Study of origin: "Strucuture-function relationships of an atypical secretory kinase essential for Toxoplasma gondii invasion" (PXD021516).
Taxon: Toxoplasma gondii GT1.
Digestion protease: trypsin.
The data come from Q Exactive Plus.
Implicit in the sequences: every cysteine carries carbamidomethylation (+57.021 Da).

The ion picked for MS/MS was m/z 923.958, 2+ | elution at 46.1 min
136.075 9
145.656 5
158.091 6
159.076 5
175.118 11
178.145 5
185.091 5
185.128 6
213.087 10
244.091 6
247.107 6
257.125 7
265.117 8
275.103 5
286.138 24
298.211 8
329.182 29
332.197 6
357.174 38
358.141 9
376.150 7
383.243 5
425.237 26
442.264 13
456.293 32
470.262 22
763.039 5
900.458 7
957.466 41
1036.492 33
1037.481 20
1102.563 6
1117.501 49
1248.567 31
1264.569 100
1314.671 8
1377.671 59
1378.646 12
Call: LGDALLFCGNSNEPLAR [0.99]
Mods: only the fixed ones
Elemental formula: C79H127N23O26S
Theoretical neutral mass: 1845.9043 Da
Explained intensity: 66%
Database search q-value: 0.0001
Organism: Toxoplasma gondii
Order taken from the database: L1-D3, N10-E13, P14-A16
Ion assignments:
136.075 9 ?
145.656 5 ?
158.091 6 y1-NH3
159.076 5 ?
175.118 11 y1
178.145 5 ?
185.091 5 ?
185.128 6 internal-AL
213.087 10 ?
244.091 6 internal-NE
247.107 6 ?
257.125 7 ?
265.117 8 ?
275.103 5 ?
286.138 24 b3
298.211 8 internal-ALL
329.182 29 a4
332.197 6 ?
357.174 38 b4
358.141 9 ?
376.150 7 ?
383.243 5 ?
425.237 26 ?
442.264 13 a5
456.293 32 y4
470.262 22 b5
763.039 5 ?
900.458 7 y8
957.466 41 y9
1036.492 33 ?
1037.481 20 ?
1102.563 6 ?
1117.501 49 y10
1248.567 31 ?
1264.569 100 y11
1314.671 8 ?
1377.671 59 y12
1378.646 12 ?